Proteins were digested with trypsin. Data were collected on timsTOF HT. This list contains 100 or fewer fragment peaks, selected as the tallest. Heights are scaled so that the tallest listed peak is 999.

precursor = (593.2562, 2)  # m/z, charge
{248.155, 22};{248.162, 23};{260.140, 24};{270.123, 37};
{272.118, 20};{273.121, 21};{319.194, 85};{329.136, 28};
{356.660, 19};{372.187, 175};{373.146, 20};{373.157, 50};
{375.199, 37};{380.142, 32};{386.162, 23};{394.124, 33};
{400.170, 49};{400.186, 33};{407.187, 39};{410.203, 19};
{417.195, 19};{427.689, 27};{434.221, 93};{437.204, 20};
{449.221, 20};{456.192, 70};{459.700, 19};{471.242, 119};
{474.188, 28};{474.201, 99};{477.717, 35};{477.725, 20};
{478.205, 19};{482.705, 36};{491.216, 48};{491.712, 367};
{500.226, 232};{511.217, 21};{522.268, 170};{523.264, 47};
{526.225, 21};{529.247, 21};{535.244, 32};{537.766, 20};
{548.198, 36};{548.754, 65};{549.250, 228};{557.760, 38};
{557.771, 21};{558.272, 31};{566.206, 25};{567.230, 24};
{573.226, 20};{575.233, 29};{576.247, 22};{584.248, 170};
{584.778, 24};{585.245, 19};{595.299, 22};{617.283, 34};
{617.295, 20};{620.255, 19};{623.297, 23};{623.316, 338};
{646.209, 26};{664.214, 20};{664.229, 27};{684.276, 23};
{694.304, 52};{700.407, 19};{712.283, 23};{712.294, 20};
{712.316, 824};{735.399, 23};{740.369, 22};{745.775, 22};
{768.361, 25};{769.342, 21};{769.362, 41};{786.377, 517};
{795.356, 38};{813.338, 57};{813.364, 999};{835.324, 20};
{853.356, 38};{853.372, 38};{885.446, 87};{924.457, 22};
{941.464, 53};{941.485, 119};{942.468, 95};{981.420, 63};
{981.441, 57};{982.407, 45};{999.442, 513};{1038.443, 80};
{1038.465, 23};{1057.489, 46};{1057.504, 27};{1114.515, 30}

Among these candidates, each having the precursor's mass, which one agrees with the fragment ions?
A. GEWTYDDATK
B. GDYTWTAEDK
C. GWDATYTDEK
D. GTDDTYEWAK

A
b and y ions that find a matching peak: 12 for A, 0 for B, 0 for C and 0 for D.

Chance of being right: 99%
Peak identities: 248.162: y2 +TK; 319.194: y3 +A; 434.221: y4 +D; 549.250: y5 +D; 712.316: y6 +Y; 356.660: y6^2; 813.364: y7 +T; 407.187: y7^2; 999.442: y8 +W; 500.226: y8^2; 373.146: b3 +GEW; 474.201: b4 +T; 417.195: y4-NH3; 694.304: y6-H2O; 795.356: y7-H2O; 981.441: y8-H2O; 982.407: y8-NH3; 491.216: y8-H2O^2; 491.712: y8-NH3^2; 456.192: b4-H2O; 584.248: parent-H2O^2; 394.124: int. YDD